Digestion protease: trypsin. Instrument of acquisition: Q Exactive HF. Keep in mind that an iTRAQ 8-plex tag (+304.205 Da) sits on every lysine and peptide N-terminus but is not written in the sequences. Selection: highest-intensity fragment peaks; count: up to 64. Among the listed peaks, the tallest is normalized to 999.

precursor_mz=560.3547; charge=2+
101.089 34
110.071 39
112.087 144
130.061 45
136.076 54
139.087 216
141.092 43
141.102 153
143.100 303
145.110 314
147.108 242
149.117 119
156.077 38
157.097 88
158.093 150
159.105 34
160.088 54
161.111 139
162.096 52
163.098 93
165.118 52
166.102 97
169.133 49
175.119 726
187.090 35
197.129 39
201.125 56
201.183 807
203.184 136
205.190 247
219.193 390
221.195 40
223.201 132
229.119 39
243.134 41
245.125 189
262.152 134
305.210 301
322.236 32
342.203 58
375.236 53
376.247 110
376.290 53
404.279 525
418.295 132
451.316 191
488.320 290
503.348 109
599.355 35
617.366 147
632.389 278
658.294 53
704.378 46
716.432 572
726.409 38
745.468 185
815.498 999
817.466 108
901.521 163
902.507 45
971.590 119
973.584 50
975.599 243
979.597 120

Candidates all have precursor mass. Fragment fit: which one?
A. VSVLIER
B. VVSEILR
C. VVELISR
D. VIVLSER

C, peptide VVELISR. Matched b and y ions stand at 3 for A, 5 for B, 10 for C and 3 for D.

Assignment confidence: fairly high
Matched peaks:
| m/z | ion |
|---|---|
| 175.119 | y1 |
| 716.432 | y6 |
| 404.279 | b1 |
| 305.210 | cleaved tag |
| 488.320 | y4 |
| 632.389 | b3 |
| 245.125 | y2-NH3 |
| 745.468 | b4 |
| 158.093 | y1-NH3 |
| 617.366 | y5 |
| 112.087 | immonium R-NH3 |
| 262.152 | y2 |
| 503.348 | b2 |
| 342.203 | int VEL |
| 376.290 | a1 |
| 375.236 | y3 |
| 599.355 | y5-H2O |